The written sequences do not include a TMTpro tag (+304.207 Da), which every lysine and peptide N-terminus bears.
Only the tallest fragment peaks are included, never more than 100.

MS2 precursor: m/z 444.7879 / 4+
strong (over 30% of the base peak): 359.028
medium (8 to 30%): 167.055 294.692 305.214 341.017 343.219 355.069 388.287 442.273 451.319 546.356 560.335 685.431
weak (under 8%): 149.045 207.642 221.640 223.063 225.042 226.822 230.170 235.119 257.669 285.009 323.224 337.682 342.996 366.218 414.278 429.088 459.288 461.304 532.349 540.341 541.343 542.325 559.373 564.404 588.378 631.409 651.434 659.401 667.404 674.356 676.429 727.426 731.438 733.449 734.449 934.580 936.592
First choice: PGTVKPHK
Probability correct: 99%
Share of listed intensity explained: 33%; Cleavages seen: 6 of 7; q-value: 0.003; Observed mass: 1775.122 Da
What each peak is:
ion	m/z
y1	451.32
b5++	546.36
cleaved tag	305.21
b3	560.34
y2++	294.69
y3	685.43
y3++	343.22
y2	588.38
b2	459.29
b3-H2O	542.33
b4	659.40
y4++	559.37
a4	631.41

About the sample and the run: The proteins had been digested by trypsin. MS/MS acquired on Orbitrap Fusion Lumos.